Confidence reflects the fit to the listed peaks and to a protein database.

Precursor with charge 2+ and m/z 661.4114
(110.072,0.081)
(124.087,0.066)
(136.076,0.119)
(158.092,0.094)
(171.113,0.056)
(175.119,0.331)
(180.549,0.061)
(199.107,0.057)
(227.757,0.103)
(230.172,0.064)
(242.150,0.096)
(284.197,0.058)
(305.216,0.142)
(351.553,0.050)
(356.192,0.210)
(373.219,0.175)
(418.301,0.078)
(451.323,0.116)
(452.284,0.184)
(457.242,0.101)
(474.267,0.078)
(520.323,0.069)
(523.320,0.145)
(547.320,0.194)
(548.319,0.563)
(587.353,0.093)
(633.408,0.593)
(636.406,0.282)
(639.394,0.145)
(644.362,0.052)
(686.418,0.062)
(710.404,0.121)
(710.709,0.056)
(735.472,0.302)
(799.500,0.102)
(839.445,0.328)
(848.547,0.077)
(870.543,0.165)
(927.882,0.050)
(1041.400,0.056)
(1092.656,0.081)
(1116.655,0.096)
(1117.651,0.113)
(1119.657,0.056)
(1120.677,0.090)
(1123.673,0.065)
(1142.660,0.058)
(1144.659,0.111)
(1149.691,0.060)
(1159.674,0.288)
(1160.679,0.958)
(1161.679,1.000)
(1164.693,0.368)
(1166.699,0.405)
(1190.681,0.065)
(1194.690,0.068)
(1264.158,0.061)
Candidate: [+304.2071]-FALVLTPTR [very high]
Calculated mass: 1320.8090 Da
Precursor error: -0.6 ppm
Explained intensity: 27%
Bonds covered: 7 of 8
Protein match: Probable ATP-dependent RNA helicase DDX47 (DDX47, Q9H0S4)
Protein positions: 94-102
Protein's organism: Homo sapiens
Order not shown by the fragments: P7-T8
Labelled peaks:
(110.072,0.081) <none>
(124.087,0.066) <none>
(136.076,0.119) <none>
(158.092,0.094) <y_1-17>
(171.113,0.056) <none>
(175.119,0.331) <y_1>
(180.549,0.061) <none>
(199.107,0.057) <none>
(227.757,0.103) <none>
(230.172,0.064) <none>
(242.150,0.096) <none>
(284.197,0.058) <internal ALV>
(305.216,0.142) <intact tag>
(351.553,0.050) <none>
(356.192,0.210) <y_3-17>
(373.219,0.175) <y_3>
(418.301,0.078) <none>
(451.323,0.116) <none>
(452.284,0.184) <b_1>
(457.242,0.101) <y_4-17>
(474.267,0.078) <y_4>
(520.323,0.069) <none>
(523.320,0.145) <b_2>
(547.320,0.194) <none>
(548.319,0.563) <none>
(587.353,0.093) <y_5>
(633.408,0.593) <none>
(636.406,0.282) <b_3>
(639.394,0.145) <none>
(644.362,0.052) <none>
(686.418,0.062) <y_6>
(710.404,0.121) <none>
(710.709,0.056) <none>
(735.472,0.302) <b_4>
(799.500,0.102) <y_7>
(839.445,0.328) <none>
(848.547,0.077) <b_5>
(870.543,0.165) <y_8>
(927.882,0.050) <none>
(1041.400,0.056) <none>
(1092.656,0.081) <none>
(1116.655,0.096) <none>
(1117.651,0.113) <none>
(1119.657,0.056) <none>
(1120.677,0.090) <none>
(1123.673,0.065) <none>
(1142.660,0.058) <none>
(1144.659,0.111) <none>
(1149.691,0.060) <none>
(1159.674,0.288) <none>
(1160.679,0.958) <none>
(1161.679,1.000) <none>
(1164.693,0.368) <none>
(1166.699,0.405) <none>
(1190.681,0.065) <none>
(1194.690,0.068) <none>
(1264.158,0.061) <none>

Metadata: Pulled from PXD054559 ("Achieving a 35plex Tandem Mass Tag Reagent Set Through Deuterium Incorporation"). Biological source: Homo sapiens. Recorded for this sample: material: cells. Digestion was done with trypsin. Ions fragmented via HCD.